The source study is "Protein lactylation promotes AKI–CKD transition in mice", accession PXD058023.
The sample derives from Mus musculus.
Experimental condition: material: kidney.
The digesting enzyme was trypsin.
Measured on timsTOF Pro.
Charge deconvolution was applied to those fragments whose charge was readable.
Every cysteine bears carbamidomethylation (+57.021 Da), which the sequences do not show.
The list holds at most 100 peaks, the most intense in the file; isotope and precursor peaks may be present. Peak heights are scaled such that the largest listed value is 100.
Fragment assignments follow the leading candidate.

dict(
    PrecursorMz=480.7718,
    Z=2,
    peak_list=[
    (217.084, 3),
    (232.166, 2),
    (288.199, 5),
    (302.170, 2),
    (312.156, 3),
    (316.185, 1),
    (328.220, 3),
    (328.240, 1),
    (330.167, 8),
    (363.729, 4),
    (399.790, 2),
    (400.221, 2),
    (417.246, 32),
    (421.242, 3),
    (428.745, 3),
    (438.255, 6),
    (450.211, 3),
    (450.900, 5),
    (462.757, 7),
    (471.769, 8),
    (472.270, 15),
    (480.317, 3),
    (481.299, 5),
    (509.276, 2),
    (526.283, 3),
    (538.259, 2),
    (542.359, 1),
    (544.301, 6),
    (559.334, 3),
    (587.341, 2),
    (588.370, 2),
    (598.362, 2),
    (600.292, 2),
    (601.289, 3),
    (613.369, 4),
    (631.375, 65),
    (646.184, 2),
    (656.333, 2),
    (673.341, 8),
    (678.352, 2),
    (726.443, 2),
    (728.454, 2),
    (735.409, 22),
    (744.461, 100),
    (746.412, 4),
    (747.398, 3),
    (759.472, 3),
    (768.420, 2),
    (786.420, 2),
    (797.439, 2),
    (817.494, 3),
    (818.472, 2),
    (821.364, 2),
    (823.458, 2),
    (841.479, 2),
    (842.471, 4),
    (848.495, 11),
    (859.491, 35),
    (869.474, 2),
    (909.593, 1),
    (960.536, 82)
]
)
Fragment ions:
744.461: y5
960.536: p
631.375: y4
859.491: y6
417.246: y3
330.167: b3
471.769: p-H2O^2+
673.341: b5
544.301: b4
288.199: y2
613.369: y4-H2O
363.729: y5-H2O^2+
842.471: y6-NH3
312.156: b3-H2O
526.283: b4-H2O
421.242: y6-H2O^2+
217.084: b2
841.479: y6-H2O
726.443: y5-H2O
786.420: b6
400.221: y3-NH3
768.420: b6-H2O
302.170: a3
Leading candidate: TDLK[hydroxyisobutyryl]ELR
Reliability: probable, 90%
Calculated mass: 959.5288 Da
Organism: Mus musculus